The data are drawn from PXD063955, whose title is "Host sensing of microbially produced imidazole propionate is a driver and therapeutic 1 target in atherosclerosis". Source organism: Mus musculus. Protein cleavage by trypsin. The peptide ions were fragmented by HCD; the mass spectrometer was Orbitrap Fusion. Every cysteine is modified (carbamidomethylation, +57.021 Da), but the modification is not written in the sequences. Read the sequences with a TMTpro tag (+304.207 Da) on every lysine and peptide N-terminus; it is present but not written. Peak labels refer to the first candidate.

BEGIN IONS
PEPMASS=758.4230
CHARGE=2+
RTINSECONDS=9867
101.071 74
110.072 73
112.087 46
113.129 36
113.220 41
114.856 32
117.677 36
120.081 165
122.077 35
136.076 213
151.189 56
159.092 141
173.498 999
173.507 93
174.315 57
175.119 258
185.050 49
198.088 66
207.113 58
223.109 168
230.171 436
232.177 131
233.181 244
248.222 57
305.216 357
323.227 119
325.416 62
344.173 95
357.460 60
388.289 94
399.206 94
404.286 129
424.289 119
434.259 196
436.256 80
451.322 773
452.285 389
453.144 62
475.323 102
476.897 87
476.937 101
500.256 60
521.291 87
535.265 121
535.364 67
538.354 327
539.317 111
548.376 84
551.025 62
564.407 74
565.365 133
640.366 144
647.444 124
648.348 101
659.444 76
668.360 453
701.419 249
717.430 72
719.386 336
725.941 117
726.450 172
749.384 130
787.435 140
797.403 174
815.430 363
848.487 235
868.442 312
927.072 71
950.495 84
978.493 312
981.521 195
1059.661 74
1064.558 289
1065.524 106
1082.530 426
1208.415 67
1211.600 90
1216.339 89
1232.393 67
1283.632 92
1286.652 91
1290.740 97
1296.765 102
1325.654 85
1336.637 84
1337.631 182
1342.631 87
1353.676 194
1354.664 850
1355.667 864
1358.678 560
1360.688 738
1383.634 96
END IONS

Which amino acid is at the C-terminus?
Lysine (K)

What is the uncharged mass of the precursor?
1514.831 Da, from (m/z − 1.00728) × 2.

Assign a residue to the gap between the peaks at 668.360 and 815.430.
The residue mass of phenylalanine (F) is 147.068, which matches the gap of 147.070.

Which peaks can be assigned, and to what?
451.322 (y1), 538.354 (y2), 701.419 (y3), 848.487 (y4), 1064.558 (y6), 452.285 (b1), 539.317 (b2), 668.360 (b3), 815.430 (b4), 978.493 (b5), 1065.524 (b6), 424.289 (a1), 640.366 (a3), 787.435 (a4), 950.495 (a5), 120.081 (immonium F), 136.076 (immonium Y), 305.216 (cleaved tag)

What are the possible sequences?
FSEFYSK (0.99)
Another precursor seems to contribute: ESFEAISSWR (2+, m/z 758.39): 175.119 (y1), 521.291 (b2), 535.265 (y4), 648.348 (y5), 719.386 (y6), 797.403 (b4), 868.442 (b5), 981.521 (b6), 1082.530 (y9)